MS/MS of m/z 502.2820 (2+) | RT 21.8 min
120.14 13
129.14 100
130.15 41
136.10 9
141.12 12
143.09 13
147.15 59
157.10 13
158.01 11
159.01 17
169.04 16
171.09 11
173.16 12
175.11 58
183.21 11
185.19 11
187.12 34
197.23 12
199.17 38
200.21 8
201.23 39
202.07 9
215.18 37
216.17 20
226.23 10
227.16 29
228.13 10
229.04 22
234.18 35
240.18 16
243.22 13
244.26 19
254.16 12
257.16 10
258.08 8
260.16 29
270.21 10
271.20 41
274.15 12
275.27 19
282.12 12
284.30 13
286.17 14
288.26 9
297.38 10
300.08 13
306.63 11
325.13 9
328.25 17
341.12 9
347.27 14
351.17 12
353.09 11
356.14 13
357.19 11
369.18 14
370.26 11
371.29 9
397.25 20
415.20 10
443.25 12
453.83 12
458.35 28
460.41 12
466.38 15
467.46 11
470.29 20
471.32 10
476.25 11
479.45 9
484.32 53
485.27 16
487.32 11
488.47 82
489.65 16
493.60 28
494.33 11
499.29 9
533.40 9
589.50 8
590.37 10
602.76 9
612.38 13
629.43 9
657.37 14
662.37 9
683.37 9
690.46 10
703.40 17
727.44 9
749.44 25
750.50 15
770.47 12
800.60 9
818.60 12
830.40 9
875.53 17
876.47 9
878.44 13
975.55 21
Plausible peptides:
1) KGDLGWISK | near certain, 99%
Modifications: none; Elemental formula: C46H74N12O13; Monoisotopic mass: 1002.5498 Da; Bond coverage: 8 of 8; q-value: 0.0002; Order not shown by the fragments: none
Peak identities: 147.15: y1 +K | 234.18: y2 +S | 347.27: y3 +I | 533.40: y4 +W | 590.37: y5 +G | 703.40: y6 +L | 818.60: y7 +D | 875.53: y8 +G | 657.37: b6 | 770.47: b7 +I | 129.14: y1-H2O | 169.04: b2-NH3 | 397.25: b4-NH3 | 159.01: imm. W | 876.47: y8+i

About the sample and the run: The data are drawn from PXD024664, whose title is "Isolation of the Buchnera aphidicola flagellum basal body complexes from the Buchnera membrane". The analysed material came from Buchnera aphidicola str. APS (Acyrthosiphon pisum). Buchnera cells isolated from pea aphids, lysed (lysozyme, EDTA, Triton, DNase), pH 10, 5000g spins, 30,000g pellet in TET buffer; SDS-PAGE bands excised; C18 nanoLC-MS/MS on Orbitrap Fusion, HCD; SEQUEST/Proteome Discoverer. The sample was digested using trypsin. Instrument of acquisition: Orbitrap Fusion. Fragment masses are of low resolution, good to about 0.5 m/z.